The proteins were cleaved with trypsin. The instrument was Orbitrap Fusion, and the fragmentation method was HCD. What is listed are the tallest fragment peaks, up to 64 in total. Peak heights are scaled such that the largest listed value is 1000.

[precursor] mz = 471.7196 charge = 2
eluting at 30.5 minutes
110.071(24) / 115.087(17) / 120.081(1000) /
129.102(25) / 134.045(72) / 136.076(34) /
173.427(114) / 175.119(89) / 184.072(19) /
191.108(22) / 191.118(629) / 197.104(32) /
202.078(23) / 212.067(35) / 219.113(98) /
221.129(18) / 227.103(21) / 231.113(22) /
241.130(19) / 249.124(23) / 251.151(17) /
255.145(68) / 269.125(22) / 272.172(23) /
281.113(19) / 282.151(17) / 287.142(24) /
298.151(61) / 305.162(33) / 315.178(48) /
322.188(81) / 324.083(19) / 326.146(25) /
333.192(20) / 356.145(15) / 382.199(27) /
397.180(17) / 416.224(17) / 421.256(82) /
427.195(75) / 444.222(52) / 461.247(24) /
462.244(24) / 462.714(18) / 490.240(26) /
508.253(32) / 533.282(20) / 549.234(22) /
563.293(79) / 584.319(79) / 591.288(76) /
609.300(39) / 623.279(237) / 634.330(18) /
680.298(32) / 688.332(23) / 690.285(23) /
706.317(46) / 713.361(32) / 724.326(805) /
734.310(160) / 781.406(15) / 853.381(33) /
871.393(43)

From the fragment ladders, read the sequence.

The precursor at m/z 471.7196 with charge 2+ has a neutral mass of 941.425 Da.

Series: y; read from: C-terminus; start: water plus a proton (19.018):
y1 134.045: +115.027 = D
y2 281.113: +147.068 = F
y? 623.279: +342.166 = a gap (could be R + W, in either order)
y? 724.326: +101.047 = T
y? 871.393: +147.067 = F
MH+ minus the last y ion: 71.04 = A

From the N-terminus, the b series, with one proton (1.007) as its origin:
b2 219.113: +218.106 = a gap (could be A + F, in either order)
b? 533.282: +314.169 = a gap (could be K + W, in either order)
Taking water and the last b ion from MH+ leaves 391.14 = residues not identified by this step

Between the cleavages of b 533.282 and y 623.279, by the precursor mass: 213.12 = a gap (could be G + R, or N + V, in either order)
Between the cleavages of b 533.282 and y 281.113, by the precursor mass: 129.04 = E

Putting the steps together: AFT[213.12]EFD. This is not a full sequence.

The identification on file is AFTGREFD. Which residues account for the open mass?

GR weighs 213.123, for the gap of 213.12.
Whole peptide: calculated 941.424 Da, measured 941.425.

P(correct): 99%
Peaks accounted for:
  120.081 imm F
  724.326 y6
  191.118 a2
  623.279 y5
  219.113 b2
  427.195 y7-H2O^2
  134.045 y1
  444.222 TGRE internal
  315.178 TGR internal
  706.317 y6-H2O
  871.393 y7
  853.381 y7-H2O
  490.240 GREF internal
  462.244 FTGR internal
  249.124 FT internal
  231.113 FT-H2O internal
  549.234 y4-NH3
  533.282 b5
  281.113 y2
  221.129 FT-CO internal
  462.714 parent-H2O^2